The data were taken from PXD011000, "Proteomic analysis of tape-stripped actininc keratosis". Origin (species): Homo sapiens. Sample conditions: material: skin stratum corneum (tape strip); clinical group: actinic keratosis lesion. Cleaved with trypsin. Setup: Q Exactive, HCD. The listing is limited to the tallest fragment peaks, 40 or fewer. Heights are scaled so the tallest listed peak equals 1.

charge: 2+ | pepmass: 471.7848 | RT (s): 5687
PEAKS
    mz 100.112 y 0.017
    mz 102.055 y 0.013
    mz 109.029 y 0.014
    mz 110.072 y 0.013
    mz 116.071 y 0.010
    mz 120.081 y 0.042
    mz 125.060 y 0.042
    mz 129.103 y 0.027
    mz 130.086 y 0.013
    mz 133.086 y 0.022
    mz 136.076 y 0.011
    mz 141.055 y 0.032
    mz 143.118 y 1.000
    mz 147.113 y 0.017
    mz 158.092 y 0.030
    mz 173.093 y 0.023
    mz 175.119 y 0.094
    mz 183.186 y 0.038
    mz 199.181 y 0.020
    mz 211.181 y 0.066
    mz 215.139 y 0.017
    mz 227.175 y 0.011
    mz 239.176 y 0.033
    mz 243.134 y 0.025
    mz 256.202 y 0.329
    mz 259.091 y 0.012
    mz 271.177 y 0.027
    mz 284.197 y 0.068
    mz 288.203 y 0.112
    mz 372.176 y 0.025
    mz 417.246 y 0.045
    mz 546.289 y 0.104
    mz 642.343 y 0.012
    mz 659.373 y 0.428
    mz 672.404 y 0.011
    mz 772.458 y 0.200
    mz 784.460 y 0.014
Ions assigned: 175.119 = y1 +R, 288.203 = y2 +L, 417.246 = y3 +E, 546.289 = y4 +E, 659.373 = y5 +I, 772.458 = y6 +L, 284.197 = b2 +(+57.02)-IL, 158.092 = y1-NH3, 271.177 = y2-NH3, 642.343 = y5-NH3, 143.118 = a1, 256.202 = a2, 199.181 = int(LI-CO), 215.139 = int(IE-CO), 227.175 = int(LI), 243.134 = int(IE), 259.091 = int(EE), 372.176 = int(IEE), 102.055 = E immonium
Candidate peptides: {"(+57.02)-ILIEELR": "probable"}
Chemical formula: C42H75N11O13
Theoretical neutral mass: 941.5546 Da
Intensity explained: 85%